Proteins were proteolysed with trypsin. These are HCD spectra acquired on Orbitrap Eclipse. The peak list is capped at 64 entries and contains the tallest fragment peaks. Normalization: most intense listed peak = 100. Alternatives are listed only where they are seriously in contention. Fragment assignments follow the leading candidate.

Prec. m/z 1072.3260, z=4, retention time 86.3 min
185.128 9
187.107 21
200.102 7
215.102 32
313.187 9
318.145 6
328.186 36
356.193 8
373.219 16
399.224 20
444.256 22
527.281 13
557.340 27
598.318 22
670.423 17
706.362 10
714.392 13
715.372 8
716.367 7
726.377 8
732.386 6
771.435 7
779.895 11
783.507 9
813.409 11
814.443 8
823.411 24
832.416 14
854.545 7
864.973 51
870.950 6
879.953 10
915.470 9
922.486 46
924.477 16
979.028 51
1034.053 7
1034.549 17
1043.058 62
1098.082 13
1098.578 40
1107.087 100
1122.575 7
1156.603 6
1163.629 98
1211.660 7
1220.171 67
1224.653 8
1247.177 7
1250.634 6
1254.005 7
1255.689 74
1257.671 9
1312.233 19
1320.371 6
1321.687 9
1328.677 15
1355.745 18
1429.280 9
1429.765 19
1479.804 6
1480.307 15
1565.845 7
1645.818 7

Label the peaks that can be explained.
internal IA = 185.128, a2 = 187.107, internal AQ = 200.102, b2 = 215.102, internal IAQ = 313.187, b3 = 328.186, y3-NH3 = 356.193, y3 = 373.219, b4 = 399.224, y4 = 444.256, b5 = 527.281, y5 = 557.340, b6 = 598.318, y6 = 670.423, b15-H2O++ = 706.362, y12++ = 714.392, b15++ = 715.372, b7 = 726.377, b16-H2O++ = 779.895, y7 = 783.507, b8 = 813.409, y14++ = 814.443, b17-H2O++ = 823.411, b17++ = 832.416, y8 = 854.545, y15++ = 864.973, b18-H2O++ = 879.953, b19-H2O++ = 915.470, y16++ = 922.486, b19++ = 924.477, y17++ = 979.028, y18-H2O++ = 1034.053, y18-NH3++ = 1034.549, y18++ = 1043.058, y19-H2O++ = 1098.082, y19-NH3++ = 1098.578, y19++ = 1107.087, b12 = 1156.603, y20++ = 1163.629, y21-NH3++ = 1211.660, y21++ = 1220.171, y22-NH3++ = 1247.177, y35+++ = 1254.005, y22++ = 1255.689, y23++ = 1312.233, y37+++ = 1320.371, b26-NH3++ = 1321.687, b14 = 1328.677, y24++ = 1355.745, y25++ = 1429.280, y26++ = 1479.804, y26++ M+1 = 1480.307, y28++ = 1565.845, b17-H2O = 1645.818

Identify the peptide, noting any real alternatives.
DVIAQAQSGTGKTATFSIAILQQIDTSIREC[Carbamidomethyl]QALILAPTR - confident, 99%

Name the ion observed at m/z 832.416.
m/z 832.416 is assigned as b17++, that is, the first 17 residues (DVIAQAQSGTGKTATFS), charge 2+.

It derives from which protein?
Eukaryotic initiation factor 4A (eIF4A, Q02748), residues 69 to 108 (other genes whose proteins hold it: 1).

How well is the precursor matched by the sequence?
Theoretical m/z 1072.3258; mass error +0.2 ppm.